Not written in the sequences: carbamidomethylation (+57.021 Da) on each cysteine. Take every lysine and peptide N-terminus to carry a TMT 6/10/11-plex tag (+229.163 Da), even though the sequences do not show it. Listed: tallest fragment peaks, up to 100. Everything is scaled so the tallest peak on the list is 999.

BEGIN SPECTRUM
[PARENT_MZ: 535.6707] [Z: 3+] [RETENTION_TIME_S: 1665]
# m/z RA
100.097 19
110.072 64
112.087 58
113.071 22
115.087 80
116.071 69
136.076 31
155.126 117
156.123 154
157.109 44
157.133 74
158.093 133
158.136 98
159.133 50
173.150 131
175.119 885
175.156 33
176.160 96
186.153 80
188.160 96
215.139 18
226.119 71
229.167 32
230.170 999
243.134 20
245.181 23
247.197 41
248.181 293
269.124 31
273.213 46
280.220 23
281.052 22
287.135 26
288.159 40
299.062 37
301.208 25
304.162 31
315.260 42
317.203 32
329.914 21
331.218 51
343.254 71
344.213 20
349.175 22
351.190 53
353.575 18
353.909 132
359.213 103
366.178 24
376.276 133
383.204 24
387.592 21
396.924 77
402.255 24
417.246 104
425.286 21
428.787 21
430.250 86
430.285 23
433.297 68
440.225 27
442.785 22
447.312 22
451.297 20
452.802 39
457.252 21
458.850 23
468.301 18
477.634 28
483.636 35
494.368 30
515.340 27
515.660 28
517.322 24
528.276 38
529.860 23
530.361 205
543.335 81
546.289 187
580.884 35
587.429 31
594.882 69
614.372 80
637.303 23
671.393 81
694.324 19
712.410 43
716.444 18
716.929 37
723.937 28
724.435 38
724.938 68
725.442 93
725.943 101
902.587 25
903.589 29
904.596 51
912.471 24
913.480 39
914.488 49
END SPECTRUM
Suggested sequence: KKDEIER
Match confidence: 95%
Calculated monoisotopic mass: 1603.9866 Da
Intensity explained: 39%
Backbone bonds with an ion: 5 of 6
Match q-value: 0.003
Annotated peaks: 175.12 y1 | 304.16 y2 | 417.25 y3 | 546.29 y4 | 587.43 b1 | 530.36 b3^2 | 594.88 b4^2 | 157.11 y1-H2O | 158.09 y1-NH3 | 287.14 y2-NH3 | 528.28 y4-H2O | 112.09 immonium R-NH3 | 230.17 cleaved tag

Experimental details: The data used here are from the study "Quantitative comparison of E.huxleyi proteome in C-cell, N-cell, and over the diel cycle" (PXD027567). Derived from Emiliania huxleyi. Digestion: trypsin. The instrument was Q Exactive HF, and the fragmentation method was HCD.